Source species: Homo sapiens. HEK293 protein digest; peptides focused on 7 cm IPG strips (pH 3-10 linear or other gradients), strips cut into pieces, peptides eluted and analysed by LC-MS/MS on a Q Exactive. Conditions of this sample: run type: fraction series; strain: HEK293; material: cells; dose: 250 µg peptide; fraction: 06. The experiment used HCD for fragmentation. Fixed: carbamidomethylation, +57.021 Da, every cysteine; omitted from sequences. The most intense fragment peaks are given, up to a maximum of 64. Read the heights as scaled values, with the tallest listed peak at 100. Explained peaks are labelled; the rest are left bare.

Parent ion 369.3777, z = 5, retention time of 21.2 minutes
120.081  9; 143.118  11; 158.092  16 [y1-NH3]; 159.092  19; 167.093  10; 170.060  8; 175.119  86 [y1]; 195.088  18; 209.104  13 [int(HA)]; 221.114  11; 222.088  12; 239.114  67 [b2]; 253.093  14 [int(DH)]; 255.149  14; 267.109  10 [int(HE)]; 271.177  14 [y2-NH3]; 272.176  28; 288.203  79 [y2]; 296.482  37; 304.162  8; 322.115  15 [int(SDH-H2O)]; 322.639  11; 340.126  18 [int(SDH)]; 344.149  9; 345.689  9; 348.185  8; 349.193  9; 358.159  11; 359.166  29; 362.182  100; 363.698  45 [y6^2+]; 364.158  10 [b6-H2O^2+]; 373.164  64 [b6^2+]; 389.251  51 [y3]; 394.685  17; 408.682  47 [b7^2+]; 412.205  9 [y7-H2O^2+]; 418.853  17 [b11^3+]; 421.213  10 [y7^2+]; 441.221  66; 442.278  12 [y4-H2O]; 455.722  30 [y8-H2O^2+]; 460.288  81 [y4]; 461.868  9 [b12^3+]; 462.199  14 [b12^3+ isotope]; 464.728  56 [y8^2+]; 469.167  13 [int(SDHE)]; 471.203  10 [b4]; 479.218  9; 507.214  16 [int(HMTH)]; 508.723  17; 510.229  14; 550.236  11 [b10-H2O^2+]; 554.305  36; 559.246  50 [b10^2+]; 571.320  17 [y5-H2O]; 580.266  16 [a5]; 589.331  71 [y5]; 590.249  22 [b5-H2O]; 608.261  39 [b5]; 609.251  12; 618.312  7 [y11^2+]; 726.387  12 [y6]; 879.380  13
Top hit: THMTHHAVSDHEATLR - 99%
Modified residues: none; Mass error: -3.8 ppm; Explained intensity: 66%; Bond coverage: 13 of 15; Residues whose order the peaks leave open: T1-H2, M3-T4